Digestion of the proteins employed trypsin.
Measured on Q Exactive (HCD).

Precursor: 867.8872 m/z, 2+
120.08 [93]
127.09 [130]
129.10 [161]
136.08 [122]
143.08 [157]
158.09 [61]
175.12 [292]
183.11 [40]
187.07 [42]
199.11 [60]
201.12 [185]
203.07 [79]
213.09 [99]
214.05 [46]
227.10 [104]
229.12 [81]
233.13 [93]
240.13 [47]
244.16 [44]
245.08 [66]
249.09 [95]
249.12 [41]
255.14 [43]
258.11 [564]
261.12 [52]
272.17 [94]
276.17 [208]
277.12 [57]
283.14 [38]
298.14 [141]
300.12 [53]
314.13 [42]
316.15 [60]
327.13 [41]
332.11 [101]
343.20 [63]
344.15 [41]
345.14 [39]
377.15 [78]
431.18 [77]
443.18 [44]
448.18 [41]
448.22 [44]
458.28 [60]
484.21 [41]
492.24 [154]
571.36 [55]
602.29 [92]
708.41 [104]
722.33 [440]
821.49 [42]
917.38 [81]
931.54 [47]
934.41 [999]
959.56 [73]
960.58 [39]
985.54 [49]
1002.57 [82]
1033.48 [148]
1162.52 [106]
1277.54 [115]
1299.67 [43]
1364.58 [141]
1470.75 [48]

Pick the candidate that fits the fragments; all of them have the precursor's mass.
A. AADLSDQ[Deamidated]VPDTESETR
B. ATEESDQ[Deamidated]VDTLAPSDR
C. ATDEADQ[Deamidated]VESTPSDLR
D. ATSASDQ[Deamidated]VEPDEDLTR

Final answer: A, AADLSDQ[Deamidated]VPDTESETR.

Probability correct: 0.99
Peak assignments: y(1) = 175.12 | y(2) = 276.17 | y(4) = 492.24 | y(6) = 722.33 | y(8) = 934.41 | y(9) = 1033.48 | y(10) = 1162.52 | y(11) = 1277.54 | y(12) = 1364.58 | b(2) = 143.08 | b(3) = 258.11 | y(1)-NH3 = 158.09 | y(8)-NH3 = 917.38 | int(LS-H2O) = 183.11 | int(AD) = 187.07 | int(LS) = 201.12 | int(SD) = 203.07 | int(PD) = 213.09 | int(DL) = 229.12 | int(DQ[Deamidated]) = 245.08 | int(DLS-H2O) = 298.14 | int(PDT) = 314.13 | int(DLS) = 316.15 | int(SDQ[Deamidated]) = 332.11 | int(DQ[Deamidated]V) = 344.15 | int(PDTE) = 443.18